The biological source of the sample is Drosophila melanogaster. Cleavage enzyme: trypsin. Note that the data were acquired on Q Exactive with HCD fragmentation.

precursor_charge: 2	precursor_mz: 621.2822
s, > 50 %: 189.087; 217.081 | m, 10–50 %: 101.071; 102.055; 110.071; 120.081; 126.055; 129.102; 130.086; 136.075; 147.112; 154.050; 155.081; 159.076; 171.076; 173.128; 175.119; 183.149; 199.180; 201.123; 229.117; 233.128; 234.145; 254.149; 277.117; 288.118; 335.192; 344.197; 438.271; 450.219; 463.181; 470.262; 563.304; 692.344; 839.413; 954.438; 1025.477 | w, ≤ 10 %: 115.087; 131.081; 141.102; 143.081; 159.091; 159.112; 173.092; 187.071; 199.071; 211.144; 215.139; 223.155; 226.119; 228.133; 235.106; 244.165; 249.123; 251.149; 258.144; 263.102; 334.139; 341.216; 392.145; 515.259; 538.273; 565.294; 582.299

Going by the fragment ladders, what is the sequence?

Precursor m/z = 621.2822, charge = 2+, neutral mass = 1240.550 Da.

Take water plus a proton (19.018) as the start and read the y series from the C-terminus:
y1 147.112: +128.094 = K
y2 234.145: +87.033 = S
y3 335.192: +101.047 = T
y4 450.219: +115.027 = D
y5 563.304: +113.085 = L/I
y6 692.344: +129.040 = E
y7 839.413: +147.069 = F
y8 954.438: +115.025 = D
y9 1025.477: +71.039 = A
How far from the last y ion to MH+? 216.08 = a gap that fits C + L/I, or D + T, or E + S (order open)

Reading from the N-terminal end, the b series starts at a proton (1.007):
b2 217.081: +216.074 = a gap that fits C + L/I, or D + T, or E + S (order open)
b3 288.118: +71.037 = A

Combined: (216.074 Da)ADFELDTSK. These steps give only the mass of each gap. Read L as L or I.

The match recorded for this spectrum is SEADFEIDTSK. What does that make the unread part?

- SE: calculated 216.075, observed 216.074
Whole peptide: calculated 1240.546 Da, measured 1240.550.

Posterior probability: 0.99
Peak annotations: 147.112 [y1]; 234.145 [y2]; 335.192 [y3]; 450.219 [y4]; 563.304 [y5]; 692.344 [y6]; 839.413 [y7]; 954.438 [y8]; 1025.477 [y9]; 217.081 [b2]; 288.118 [b3]; 129.102 [y1-H2O]; 130.086 [y1-NH3]; 199.071 [b2-H2O]; 189.087 [a2]; 159.076 [AD-CO internal]; 187.071 [AD internal]; 201.123 [ID-CO internal]; 229.117 [ID internal]; 235.106 [DF-CO internal]; 249.123 [FE-CO internal]; 263.102 [DF internal]; 277.117 [FE internal]; 334.139 [ADF internal]; 392.145 [DFE internal]; 463.181 [EADF internal]; 102.055 [imm. E]; 120.081 [imm. F]